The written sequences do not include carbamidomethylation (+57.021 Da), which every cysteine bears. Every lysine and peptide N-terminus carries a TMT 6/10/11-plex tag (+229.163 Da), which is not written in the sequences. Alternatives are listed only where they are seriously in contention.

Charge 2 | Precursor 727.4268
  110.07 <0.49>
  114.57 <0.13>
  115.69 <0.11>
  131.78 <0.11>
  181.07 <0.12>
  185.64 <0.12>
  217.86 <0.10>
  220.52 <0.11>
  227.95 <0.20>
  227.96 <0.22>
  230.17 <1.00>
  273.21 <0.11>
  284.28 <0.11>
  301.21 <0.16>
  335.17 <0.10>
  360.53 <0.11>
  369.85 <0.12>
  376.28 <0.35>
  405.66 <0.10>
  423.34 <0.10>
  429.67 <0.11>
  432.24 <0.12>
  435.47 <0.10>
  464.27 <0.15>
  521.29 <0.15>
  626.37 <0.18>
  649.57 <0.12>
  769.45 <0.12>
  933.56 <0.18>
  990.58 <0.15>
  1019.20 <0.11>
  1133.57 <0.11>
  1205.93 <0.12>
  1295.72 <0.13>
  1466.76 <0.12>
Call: AYGPPISYK (99%)
Chemical formula: C64[13C]8H110N12[15N]2O17
Theoretical neutral mass: 1452.8382 Da
Matched intensity: 41%
Backbone bonds with an ion: 5 of 8
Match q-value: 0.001
Taxon: Drosophila melanogaster
Precursor neutral mass: 1452.839 Da
Order taken from the database: P4-I6, S7-Y8
Ions assigned: {"376.28": "y1", "626.37": "y3", "933.56": "y6", "990.58": "y7", "301.21": "b1", "464.27": "b2", "521.29": "b3", "273.21": "a1", "230.17": "cleaved tag"}

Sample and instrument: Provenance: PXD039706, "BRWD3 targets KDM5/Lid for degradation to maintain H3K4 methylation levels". Species: Drosophila melanogaster. Recorded for this sample: material: embryos; time: 18-24 h after egg laying; extract: anti-HA immunoprecipitation; mixed conditions: BRWD3-HA IP and Oregon-R control IP, 3 replicates each. Proteins were proteolysed with trypsin. Instrument used: Orbitrap Fusion. Fragmentation used: HCD.